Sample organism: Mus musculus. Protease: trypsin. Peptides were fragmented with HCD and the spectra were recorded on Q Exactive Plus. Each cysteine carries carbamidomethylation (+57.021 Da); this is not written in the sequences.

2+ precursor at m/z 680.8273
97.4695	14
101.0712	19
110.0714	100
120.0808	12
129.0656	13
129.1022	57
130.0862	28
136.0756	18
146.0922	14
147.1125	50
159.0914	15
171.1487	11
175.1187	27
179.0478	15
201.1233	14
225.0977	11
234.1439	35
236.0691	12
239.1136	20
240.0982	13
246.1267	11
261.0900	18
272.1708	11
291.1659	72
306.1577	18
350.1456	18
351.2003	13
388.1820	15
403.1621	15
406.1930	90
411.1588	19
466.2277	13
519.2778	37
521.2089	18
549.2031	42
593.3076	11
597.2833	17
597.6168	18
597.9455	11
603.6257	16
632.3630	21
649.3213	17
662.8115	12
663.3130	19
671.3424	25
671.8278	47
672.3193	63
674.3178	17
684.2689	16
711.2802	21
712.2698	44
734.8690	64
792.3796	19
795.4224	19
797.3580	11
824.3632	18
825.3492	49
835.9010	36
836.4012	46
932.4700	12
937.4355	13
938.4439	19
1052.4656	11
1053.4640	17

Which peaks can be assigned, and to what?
{"y1 +K": 147.1125, "y2 +S": 234.1439, "y3 +G": 291.1659, "y4 +N(deam)": 406.1930, "y5 +L": 519.2778, "y6 +I": 632.3630, "y7 +Y": 795.4224, "y1-H2O": 129.1022, "y1-NH3": 130.0862, "y4-H2O": 388.1820, "b2-H2O": 239.1136, "b2-NH3": 240.0982, "b4-H2O": 411.1588, "b5-NH3": 549.2031, "b6-H2O": 711.2802, "b6-NH3": 712.2698, "b7-H2O": 824.3632, "b7-NH3": 825.3492, "b8-NH3": 938.4439, "b9-H2O": 1052.4656, "b9-NH3": 1053.4640, "a1": 101.0712, "p-H2O++": 671.8278, "p-NH3++": 672.3193, "imm H": 110.0714, "imm Y": 136.0756}

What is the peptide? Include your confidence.
QQGDHYILN(deam)GSK, probability 99%